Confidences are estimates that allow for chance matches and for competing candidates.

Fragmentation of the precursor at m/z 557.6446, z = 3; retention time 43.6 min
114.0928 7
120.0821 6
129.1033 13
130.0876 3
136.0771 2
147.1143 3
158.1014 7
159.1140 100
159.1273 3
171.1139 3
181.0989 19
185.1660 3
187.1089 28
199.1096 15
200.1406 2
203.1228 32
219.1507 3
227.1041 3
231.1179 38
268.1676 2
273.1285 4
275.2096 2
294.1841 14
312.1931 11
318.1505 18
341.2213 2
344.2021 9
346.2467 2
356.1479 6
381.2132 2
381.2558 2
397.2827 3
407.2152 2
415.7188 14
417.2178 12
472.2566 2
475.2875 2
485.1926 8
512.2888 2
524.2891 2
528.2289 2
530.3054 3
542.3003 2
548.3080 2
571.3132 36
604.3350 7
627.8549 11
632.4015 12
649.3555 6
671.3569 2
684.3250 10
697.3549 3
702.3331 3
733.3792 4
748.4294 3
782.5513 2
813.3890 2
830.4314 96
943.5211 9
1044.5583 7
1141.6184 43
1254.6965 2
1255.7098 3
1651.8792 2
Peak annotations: 147.1143 is y1, 275.2096 is y2, 346.2467 is y3, 475.2875 is y4, 604.3350 is y5, 733.3792 is y6, 830.4314 is y7, 415.7188 is y7^2, 943.5211 is y8, 472.2566 is y8^2, 1044.5583 is y9, 1141.6184 is y10, 571.3132 is y10^2, 1254.6965 is y11, 627.8549 is y11^2, 187.1089 is b2, 318.1505 is b3, 417.2178 is b4, 530.3054 is b5, 129.1033 is y1-H2O, 130.0876 is y1-NH3, 512.2888 is b5-H2O, 159.1140 is a2, 171.1139 is PT-CO internal, 181.0989 is PT-H2O internal, 199.1096 is PT internal, 200.1406 is AK internal, 203.1228 is VM-CO internal, 227.1041 is PE internal, 231.1179 is VM internal, 294.1841 is LPT-H2O internal, 312.1931 is LPT internal, 344.2021 is MVL internal, 356.1479 is PEE internal, 485.1926 is PEEE internal, 684.3250 is PEEEAK internal, 1255.7098 is y11 M+1
Top hit: SVMVLPTIPEEEAKK, 99%
PTMs: none
Formula: C74H127N17O24S
Protein: Peroxiredoxin-6 (PRDX6, P30041)
Position in protein: 186-200
Neutral mass: 1669.912 Da

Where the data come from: Sampled organism(s): Homo sapiens. How were the ions fragmented? By HCD.